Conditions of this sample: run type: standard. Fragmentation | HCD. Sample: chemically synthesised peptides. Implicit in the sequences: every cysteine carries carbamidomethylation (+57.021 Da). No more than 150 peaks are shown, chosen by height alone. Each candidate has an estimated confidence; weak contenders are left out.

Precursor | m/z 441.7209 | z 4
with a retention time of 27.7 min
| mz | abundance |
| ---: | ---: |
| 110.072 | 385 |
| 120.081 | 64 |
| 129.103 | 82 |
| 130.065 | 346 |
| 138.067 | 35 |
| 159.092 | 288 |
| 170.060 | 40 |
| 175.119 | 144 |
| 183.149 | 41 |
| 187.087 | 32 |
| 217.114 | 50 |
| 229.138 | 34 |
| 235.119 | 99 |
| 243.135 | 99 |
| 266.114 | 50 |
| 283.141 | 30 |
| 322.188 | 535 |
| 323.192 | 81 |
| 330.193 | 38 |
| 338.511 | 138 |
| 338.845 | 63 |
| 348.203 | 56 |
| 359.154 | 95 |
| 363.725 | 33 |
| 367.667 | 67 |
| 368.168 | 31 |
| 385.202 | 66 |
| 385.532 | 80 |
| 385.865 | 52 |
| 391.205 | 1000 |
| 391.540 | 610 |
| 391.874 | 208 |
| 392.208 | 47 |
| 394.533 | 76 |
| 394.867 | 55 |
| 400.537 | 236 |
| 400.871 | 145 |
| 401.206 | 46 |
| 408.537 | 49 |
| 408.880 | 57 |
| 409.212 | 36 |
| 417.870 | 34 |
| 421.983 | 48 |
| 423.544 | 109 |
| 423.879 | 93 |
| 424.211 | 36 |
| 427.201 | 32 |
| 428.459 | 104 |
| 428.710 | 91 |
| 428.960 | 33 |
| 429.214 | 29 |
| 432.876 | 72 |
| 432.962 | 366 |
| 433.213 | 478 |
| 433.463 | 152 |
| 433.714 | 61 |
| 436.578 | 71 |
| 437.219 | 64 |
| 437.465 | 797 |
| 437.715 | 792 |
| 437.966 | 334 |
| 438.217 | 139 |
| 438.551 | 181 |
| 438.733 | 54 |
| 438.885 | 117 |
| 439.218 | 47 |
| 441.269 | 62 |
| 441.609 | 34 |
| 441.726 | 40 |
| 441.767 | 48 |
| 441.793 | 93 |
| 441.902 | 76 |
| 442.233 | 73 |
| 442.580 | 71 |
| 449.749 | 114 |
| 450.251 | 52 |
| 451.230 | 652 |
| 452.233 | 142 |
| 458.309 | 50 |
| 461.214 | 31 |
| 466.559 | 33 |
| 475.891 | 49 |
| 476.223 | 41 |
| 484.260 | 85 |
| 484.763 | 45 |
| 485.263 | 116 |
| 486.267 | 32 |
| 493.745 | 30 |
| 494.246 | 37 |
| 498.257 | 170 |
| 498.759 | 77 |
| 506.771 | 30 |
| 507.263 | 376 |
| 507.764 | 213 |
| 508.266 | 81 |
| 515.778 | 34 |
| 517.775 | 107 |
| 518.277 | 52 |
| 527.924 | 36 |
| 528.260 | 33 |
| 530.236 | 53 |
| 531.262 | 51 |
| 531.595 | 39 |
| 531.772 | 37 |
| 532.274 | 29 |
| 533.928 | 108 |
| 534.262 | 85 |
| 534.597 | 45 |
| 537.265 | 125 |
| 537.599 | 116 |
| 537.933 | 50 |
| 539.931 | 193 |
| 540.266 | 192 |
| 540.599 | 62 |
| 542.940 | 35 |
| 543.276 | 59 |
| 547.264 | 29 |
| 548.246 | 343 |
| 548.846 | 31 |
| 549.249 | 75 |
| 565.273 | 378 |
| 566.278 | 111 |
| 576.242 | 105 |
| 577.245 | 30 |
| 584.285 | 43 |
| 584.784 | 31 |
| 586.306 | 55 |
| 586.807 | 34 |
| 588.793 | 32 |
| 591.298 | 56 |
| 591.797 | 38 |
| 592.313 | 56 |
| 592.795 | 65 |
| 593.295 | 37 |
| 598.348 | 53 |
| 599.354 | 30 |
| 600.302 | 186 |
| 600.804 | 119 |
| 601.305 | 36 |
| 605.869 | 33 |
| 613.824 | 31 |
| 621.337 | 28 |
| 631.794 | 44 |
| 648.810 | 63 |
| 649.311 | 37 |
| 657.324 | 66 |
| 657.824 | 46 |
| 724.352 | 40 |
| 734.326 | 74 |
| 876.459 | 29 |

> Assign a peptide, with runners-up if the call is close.
1) HPIHIKDGDWNEFR | 0.99

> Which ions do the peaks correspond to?
110.072 → imm(H)
120.081 → imm(F)
159.092 → imm(W)
175.119 → y1
217.114 → y3-H2O^2
235.119 → b2
243.135 → b4^2
283.141 → y4^2
322.188 → y2
323.192 → y2 13C
330.193 → b3-H2O
338.511 → b9^3
338.845 → b9^3 13C
348.203 → b3
363.725 → b6^2
367.667 → y5-NH3^2
368.168 → y5-NH3^2 13C
400.537 → b10^3
400.871 → b10^3 13C
401.206 → b10^3 13C2
437.219 → prec-H2O^4
437.465 → prec-NH3^4
437.715 → prec-NH3^4 13C
437.966 → prec-NH3^4 13C2
438.217 → prec-NH3^4 13C3
438.551 → b11^3
438.885 → b11^3 13C
439.218 → b11^3 13C2
449.749 → b8^2
450.251 → b8^2 13C
451.230 → y3
452.233 → y3 13C
485.263 → b4
486.267 → b4 13C
498.257 → b9-H2O^2
498.759 → b9-H2O^2 13C
507.263 → b9^2
507.764 → b9^2 13C
508.266 → b9^2 13C2
542.940 → y13^3
543.276 → y13^3 13C
547.264 → y4-H2O
548.246 → y4-NH3
549.249 → y4-NH3 13C
565.273 → y4
566.278 → y4 13C
577.245 → int(WNEF)
591.298 → b10-H2O^2
591.797 → b10-H2O^2 13C
598.348 → b5
599.354 → b5 13C
600.302 → b10^2
600.804 → b10^2 13C
601.305 → b10^2 13C2
631.794 → y10-NH3^2
648.810 → b11-NH3^2
649.311 → b11-NH3^2 13C
657.324 → b11^2
657.824 → b11^2 13C
734.326 → y5-NH3

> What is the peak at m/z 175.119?
m/z 175.119 is due to y1, that is, the last residue (R), charge 1+.

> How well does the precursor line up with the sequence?
The error is +0.3 ppm, given a calculated m/z of 441.7208.

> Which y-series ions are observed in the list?
y1, y2, y3, y4 and y13.